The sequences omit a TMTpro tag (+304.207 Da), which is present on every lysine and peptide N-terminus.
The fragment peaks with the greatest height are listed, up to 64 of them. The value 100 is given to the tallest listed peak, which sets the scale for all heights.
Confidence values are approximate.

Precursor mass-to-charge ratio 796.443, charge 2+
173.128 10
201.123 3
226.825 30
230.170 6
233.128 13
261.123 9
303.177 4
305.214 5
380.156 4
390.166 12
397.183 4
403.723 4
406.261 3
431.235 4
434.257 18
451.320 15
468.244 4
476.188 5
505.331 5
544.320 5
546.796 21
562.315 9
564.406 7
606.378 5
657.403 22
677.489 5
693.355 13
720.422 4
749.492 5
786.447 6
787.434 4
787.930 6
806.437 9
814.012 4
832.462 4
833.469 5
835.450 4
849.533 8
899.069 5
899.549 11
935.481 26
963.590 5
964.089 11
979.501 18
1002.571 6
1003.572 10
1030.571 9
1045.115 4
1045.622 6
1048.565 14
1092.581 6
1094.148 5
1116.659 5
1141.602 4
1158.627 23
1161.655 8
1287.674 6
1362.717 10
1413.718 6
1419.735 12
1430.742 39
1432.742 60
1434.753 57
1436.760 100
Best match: EQMLELLQQR [almost certain]
Mods: only the fixed ones
Molecular formula: C62[13C]7H119N17[15N]2O21S
Matched intensity: 25%
Bonds covered: 8 of 9
Observed mass: 1590.871 Da
Peak annotations: 303.177 [y2], 305.214 [cleaved tag], 406.261 [a1], 431.235 [y3], 434.257 [b1], 544.320 [y4], 562.315 [b2], 657.403 [y5], 693.355 [b3], 786.447 [y6], 787.434 [p-H2O²⁺], 787.930 [p-NH3²⁺], 806.437 [b4], 935.481 [b5], 1030.571 [y8], 1048.565 [b6], 1141.602 [y9-NH3], 1158.627 [y9], 1161.655 [b7]

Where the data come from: Protein cleavage by trypsin. The peptides were measured on Orbitrap Fusion Lumos.